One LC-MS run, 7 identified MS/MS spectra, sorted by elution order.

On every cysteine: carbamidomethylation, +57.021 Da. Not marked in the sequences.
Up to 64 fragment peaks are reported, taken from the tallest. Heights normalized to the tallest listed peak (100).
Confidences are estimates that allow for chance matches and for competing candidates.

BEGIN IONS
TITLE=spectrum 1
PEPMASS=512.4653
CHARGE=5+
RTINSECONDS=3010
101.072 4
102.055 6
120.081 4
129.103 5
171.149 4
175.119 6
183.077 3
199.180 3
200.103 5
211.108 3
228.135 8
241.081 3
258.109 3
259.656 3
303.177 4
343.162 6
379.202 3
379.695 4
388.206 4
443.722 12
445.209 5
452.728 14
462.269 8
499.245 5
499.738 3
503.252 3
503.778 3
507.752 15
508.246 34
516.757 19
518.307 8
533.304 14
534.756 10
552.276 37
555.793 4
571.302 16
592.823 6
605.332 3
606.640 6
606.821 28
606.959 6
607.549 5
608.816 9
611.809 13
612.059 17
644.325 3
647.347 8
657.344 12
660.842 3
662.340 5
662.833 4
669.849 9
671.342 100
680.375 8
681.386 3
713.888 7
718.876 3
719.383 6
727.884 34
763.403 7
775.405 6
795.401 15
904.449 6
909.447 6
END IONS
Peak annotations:
175.119	y1
303.177	y2
518.307	y4
259.656	y4++
647.347	y5
775.405	y6
388.206	y6++
904.449	y7
452.728	y7++
516.757	y8++
552.276	y9++
608.816	y10++
571.302	b9++
606.821	b10++
671.342	b11++
727.884	b12++
763.403	b13++
379.202	y6-H2O++
379.695	y6-NH3++
443.722	y7-H2O++
507.752	y8-H2O++
508.246	y8-NH3++
662.340	b11-H2O++
662.833	b11-NH3++
718.876	b12-H2O++
200.103	AQ internal
258.109	EQ internal
101.072	imm Q
102.055	imm E
719.383	b12-H2O++ M+1
ID: LSREQERLEAELAQEQESKQR isolated at M+1 (prob. 90%)
Calculated monoisotopic mass: 2556.2892 Da
Cleavages seen: 11 of 20
Protein: Serine/threonine-protein kinase MRCK gamma (CDC42BPG, Q6DT37)
Precursor neutral mass: 2557.290 Da (M+1 peak)

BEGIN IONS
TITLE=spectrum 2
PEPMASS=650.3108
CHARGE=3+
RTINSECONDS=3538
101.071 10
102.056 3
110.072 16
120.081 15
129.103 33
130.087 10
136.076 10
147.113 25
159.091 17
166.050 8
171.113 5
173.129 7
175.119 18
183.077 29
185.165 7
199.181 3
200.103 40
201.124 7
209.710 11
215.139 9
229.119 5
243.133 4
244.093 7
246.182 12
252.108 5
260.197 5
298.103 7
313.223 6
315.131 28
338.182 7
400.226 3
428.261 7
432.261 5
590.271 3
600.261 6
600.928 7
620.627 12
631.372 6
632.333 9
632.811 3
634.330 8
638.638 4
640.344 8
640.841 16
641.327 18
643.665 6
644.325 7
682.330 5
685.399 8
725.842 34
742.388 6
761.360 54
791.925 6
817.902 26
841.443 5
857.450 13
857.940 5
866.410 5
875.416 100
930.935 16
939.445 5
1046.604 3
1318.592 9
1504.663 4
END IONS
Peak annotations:
147.113	y1
246.182	y2
432.261	y3
682.330	y11++
725.842	y12++
761.360	y13++
817.902	y14++
875.416	y15++
939.445	y16++
200.103	b2
315.131	b3
129.103	y1-H2O
130.087	y1-NH3
866.410	y15-H2O++
930.935	y16-NH3++
183.077	b2-NH3
298.103	b3-NH3
201.124	DL-CO internal
229.119	DL internal
244.093	QD internal
101.071	imm Q
102.056	imm E
159.091	imm W
ID: AQDLASNQSERDMAWVK (prob. 99%)
Calculated monoisotopic mass: 1947.9109 Da
Cleavages seen: 9 of 16
Protein: TANK-binding kinase 1-binding protein 1 (TBKBP1, A7MCY6)
Precursor neutral mass: 1947.911 Da

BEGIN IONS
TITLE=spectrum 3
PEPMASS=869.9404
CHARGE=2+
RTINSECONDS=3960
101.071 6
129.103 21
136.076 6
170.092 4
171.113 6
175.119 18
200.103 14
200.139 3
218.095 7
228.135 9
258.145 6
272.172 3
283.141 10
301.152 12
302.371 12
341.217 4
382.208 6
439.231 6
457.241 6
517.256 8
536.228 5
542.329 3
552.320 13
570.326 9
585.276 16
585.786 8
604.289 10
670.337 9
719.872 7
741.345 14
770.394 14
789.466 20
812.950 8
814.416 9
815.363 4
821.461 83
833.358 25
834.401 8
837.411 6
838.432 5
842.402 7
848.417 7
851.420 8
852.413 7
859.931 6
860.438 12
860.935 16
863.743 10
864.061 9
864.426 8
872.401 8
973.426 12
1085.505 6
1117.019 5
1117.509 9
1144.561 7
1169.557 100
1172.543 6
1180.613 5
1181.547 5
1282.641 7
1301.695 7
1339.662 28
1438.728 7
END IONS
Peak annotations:
175.119	y1
517.256	y4
604.289	y5
741.345	y6
973.426	y8
1169.557	y10
585.276	y10++
1282.641	y11
1339.662	y12
670.337	y12++
1438.728	y13
719.872	y13++
770.394	y14++
200.103	b2
301.152	b3
457.241	b5
570.326	b6
283.141	b3-H2O
382.208	b4-H2O
439.231	b5-H2O
552.320	b6-H2O
542.329	a6
860.935	p-H2O++
171.113	GL internal
258.145	TVG internal
101.071	imm Q
ID: AQTVGLPVTMHSPNMR (prob. 99%)
Calculated monoisotopic mass: 1737.8654 Da
Cleavages seen: 10 of 15
Protein: Serine/threonine-protein kinase SIK2 (SIK2, Q9H0K1)
Precursor neutral mass: 1737.866 Da

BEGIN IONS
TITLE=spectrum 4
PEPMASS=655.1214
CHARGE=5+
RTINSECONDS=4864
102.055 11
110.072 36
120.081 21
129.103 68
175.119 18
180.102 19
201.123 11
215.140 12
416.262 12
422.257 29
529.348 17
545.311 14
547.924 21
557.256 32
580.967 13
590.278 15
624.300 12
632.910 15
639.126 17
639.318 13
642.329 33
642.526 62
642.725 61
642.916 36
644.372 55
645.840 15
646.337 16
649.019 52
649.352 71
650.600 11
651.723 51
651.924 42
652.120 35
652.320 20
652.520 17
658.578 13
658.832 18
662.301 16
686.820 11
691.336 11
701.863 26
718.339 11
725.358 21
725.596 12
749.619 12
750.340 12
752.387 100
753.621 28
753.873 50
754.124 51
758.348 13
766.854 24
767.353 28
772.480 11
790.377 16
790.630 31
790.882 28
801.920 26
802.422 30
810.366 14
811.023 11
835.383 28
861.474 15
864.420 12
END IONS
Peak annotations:
175.119	y1
416.262	y3
529.348	y4
644.372	y5
422.257	y7++
701.863	y12++
752.387	y13++
801.920	y14++
766.854	b12++
835.383	b13++
557.256	b13+++
590.278	b14+++
662.301	b16+++
767.353	b19+++
810.366	b20+++
651.723	p-NH3^5
102.055	imm E
110.072	imm H
120.081	imm F
651.924	p-NH3^5 M+1
652.120	p-NH3^5 M+2
652.320	p-NH3^5 M+3
802.422	y14++ M+1
ID: IM(+15.99)NHEERFQFPSHVTDVSEEAKDLIQR (prob. 90%)
Calculated monoisotopic mass: 3270.5728 Da
Cleavages seen: 11 of 26
Protein: Serine/threonine-protein kinase MRCK beta (CDC42BPB, Q9Y5S2)
Precursor neutral mass: 3270.571 Da

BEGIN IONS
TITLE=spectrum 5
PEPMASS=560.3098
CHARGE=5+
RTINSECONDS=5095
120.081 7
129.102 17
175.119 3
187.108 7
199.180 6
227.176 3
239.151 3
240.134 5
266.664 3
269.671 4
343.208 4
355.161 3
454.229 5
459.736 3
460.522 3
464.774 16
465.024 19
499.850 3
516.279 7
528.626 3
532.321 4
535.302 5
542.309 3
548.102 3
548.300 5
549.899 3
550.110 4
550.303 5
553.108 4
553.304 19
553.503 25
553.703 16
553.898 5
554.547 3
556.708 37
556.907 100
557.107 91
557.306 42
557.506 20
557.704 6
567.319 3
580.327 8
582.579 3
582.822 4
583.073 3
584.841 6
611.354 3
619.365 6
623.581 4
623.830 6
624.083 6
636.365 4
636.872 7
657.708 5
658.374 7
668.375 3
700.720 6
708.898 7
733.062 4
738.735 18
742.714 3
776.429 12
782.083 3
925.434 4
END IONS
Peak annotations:
175.119	y1
532.321	y4
266.664	y4++
459.736	y7++
516.279	y8++
580.327	y9++
636.872	y10++
619.365	y15+++
657.708	y16+++
700.720	y17+++
738.735	y18+++
776.429	y19+++
239.151	b2-H2O
240.134	b2-NH3
355.161	b3-NH3
454.229	b4-NH3
567.319	b5-NH3
925.434	b8-NH3
556.708	p-H2O^5
556.907	p-NH3^5
557.107	p-NH3^5 M+1
557.306	p-NH3^5 M+2
557.506	p-NH3^5 M+3
ID: QKDVLNEDVRNLTLKIEQETQKR (prob. 99%)
Calculated monoisotopic mass: 2796.5094 Da
Cleavages seen: 11 of 22
Protein: Rho-associated protein kinase 2 (ROCK2, O75116)
Precursor neutral mass: 2796.513 Da

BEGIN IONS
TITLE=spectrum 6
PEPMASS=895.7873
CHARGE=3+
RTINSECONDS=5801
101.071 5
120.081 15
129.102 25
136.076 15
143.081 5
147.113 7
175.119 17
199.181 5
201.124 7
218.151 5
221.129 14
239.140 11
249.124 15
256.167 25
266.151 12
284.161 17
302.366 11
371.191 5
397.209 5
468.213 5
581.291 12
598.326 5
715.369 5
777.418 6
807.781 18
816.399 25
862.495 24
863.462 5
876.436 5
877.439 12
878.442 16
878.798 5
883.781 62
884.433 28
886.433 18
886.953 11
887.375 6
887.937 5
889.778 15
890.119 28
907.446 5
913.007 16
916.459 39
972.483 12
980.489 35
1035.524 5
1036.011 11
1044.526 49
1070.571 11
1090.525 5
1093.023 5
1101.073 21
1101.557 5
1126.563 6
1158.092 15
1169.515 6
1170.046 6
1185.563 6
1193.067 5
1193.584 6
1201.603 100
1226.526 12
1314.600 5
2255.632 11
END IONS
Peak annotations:
147.113	y1
218.151	y2
715.369	y13++
816.399	y15++
916.459	y17++
980.489	y18++
1044.526	y19++
1101.073	y20++
1158.092	y21++
1201.603	y22++
284.161	b2
371.191	b3
598.326	b5
129.102	y1-H2O
201.124	y2-NH3
907.446	y17-H2O++
1035.524	y19-H2O++
1036.011	y19-NH3++
1193.067	y22-NH3++
266.151	b2-H2O
468.213	b4-NH3
581.291	b5-NH3
143.081	a1
256.167	a2
889.778	p-H2O+++
890.119	p-NH3+++
101.071	imm Q
ID: (+42.01)-QISNLQQSISDAEQRGENALKDAK (prob. 90%)
Calculated monoisotopic mass: 2684.3366 Da
Cleavages seen: 10 of 23
Protein: Keratin, type II cytoskeletal 1 (KRT1, P04264)
Precursor neutral mass: 2684.340 Da

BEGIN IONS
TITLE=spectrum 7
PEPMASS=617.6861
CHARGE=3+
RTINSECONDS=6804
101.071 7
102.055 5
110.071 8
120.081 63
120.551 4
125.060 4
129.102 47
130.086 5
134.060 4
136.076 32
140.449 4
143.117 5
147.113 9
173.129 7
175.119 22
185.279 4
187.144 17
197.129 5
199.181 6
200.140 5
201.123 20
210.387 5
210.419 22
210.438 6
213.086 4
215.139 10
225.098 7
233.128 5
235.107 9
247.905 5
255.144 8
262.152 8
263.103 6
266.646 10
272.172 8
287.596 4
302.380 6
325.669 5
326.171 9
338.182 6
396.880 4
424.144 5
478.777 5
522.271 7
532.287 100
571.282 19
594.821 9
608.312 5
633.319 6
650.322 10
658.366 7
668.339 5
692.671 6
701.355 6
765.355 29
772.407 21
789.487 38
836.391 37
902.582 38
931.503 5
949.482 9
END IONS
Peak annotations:
175.119	y1
262.152	y2
522.271	y4
650.322	y5
325.669	y5++
765.355	y6
836.391	y7
949.482	y8
235.107	b2
789.487	b7
902.582	b8
701.355	y6-CH4SO
101.071	imm Q
120.081	imm F
ID: FSLKTVLLLADQM(+15.99)ISR (prob. 99%)
Calculated monoisotopic mass: 1850.0336 Da
Cleavages seen: 9 of 15
Precursor neutral mass: 1850.036 Da

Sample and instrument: Origin (species): Homo sapiens. Proteins were subjected to digestion with trypsin. Fragmentation type: HCD.